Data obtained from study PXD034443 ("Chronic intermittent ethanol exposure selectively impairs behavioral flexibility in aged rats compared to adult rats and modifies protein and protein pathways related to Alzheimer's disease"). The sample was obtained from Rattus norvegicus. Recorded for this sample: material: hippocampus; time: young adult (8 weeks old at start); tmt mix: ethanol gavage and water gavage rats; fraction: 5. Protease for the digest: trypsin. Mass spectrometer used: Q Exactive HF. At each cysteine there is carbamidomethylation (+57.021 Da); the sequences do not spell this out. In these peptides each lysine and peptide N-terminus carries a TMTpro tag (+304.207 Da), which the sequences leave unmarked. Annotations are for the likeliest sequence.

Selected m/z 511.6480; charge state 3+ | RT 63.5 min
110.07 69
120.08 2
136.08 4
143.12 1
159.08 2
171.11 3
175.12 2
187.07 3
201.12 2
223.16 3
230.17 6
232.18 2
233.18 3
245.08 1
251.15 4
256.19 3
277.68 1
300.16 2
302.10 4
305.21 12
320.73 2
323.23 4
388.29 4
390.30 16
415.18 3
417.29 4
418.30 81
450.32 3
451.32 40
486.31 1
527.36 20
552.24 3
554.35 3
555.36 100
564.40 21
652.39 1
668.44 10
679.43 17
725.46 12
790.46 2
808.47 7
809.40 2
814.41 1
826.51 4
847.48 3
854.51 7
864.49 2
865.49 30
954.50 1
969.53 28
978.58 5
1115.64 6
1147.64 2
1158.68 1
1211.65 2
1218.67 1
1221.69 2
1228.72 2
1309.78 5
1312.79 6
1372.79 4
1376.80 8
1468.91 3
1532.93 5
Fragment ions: y1 (451.32), y2 (564.40), y3 (679.43), y4 (808.47), y5 (865.49), y6 (978.58), y7 (1115.64), b1 (418.30), b2 (555.36), b3 (668.44), b4 (725.46), b5 (854.51), b6 (969.53), y4-H2O (790.46), y5-H2O (847.48), a1 (390.30), a2 (527.36), a5 (826.51), precursor (1532.93), internal LG-CO (143.12), internal GE-CO (159.08), internal LG (171.11), internal GE (187.07), internal HL-CO (223.16), internal ED (245.08), internal HL (251.15), internal LGE (300.16), internal GED (302.10), internal LGED (415.18), Imm-H (110.07), whole tag (305.21)
Peptide matches: {"IHLGEDLK": "99%"}
Modifications: only the fixed ones; Explained intensity: 85%